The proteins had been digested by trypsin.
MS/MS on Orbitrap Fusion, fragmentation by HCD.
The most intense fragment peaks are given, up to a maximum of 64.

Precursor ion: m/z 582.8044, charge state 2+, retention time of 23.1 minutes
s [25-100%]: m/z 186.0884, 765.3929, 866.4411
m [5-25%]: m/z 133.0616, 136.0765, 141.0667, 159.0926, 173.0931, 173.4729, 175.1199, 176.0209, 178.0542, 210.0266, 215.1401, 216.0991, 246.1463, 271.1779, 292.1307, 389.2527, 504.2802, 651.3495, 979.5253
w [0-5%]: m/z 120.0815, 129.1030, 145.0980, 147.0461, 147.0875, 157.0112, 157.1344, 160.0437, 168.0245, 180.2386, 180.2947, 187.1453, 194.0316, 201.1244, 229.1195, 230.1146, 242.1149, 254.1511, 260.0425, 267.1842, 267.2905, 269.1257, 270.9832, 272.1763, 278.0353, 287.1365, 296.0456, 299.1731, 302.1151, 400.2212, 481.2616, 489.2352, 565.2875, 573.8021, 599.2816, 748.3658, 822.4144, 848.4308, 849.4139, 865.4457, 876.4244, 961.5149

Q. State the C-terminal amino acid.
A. R = arginine.

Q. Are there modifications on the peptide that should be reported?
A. The answer is no.

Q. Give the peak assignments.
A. y1 +R at 175.1199, y3 +TI at 389.2527, y4 +D at 504.2802, y5 +F at 651.3495, y6 +N at 765.3929, y7 +T at 866.4411, y8 +L at 979.5253, b3 +GGA at 186.0884, b4 +L at 299.1731, b5 +T at 400.2212, y2-NH3 at 271.1779, y6-NH3 at 748.3658, y7-H2O at 848.4308, y7-NH3 at 849.4139, y8-H2O at 961.5149, y8-H2O++ at 481.2616, parent-H2O++ at 573.8021, internal LT-CO at 187.1453, internal LT at 215.1401, internal TN at 216.0991, immonium F at 120.0815

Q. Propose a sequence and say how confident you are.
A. {"GGALTNFDTIR": "very high, 99%"}

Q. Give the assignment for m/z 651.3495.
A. m/z: 651.3495 | Ion: y5 | Description: the last 5 residues (FDTIR), charge 1+

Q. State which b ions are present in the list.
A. b3, b4 and b5.